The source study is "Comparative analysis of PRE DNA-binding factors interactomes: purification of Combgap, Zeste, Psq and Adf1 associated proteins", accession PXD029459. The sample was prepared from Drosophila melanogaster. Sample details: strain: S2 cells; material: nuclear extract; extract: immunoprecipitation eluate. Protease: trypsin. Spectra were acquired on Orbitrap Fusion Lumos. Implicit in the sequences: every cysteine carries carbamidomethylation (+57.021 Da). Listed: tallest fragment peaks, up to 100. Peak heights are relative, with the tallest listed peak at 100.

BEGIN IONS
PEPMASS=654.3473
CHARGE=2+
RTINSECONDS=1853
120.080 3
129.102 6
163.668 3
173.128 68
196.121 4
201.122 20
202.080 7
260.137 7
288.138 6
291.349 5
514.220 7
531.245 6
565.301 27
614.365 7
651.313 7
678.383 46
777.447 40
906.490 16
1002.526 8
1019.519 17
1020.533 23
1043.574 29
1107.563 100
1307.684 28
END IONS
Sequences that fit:
#1 TVSNEVIAM(ox)TVK	99%
PTMs: oxidation on M9; Elemental formula: C55H98N14O20S; Calculated mass: 1306.6803 Da; Mass error: -0.2 ppm; Bond coverage: 6 of 11; Neutral mass: 1306.680 Da
What each peak is: 1107.56 y10, 173.13 a2, 678.38 y6, 777.45 y7, 1043.57 y10-64, 1307.68 p, 565.30 y5, 1020.53 y9, 201.12 b2, 906.49 y8, 1002.53 y9-18, 202.08 int. SN, 531.25 b5, 129.10 y1-18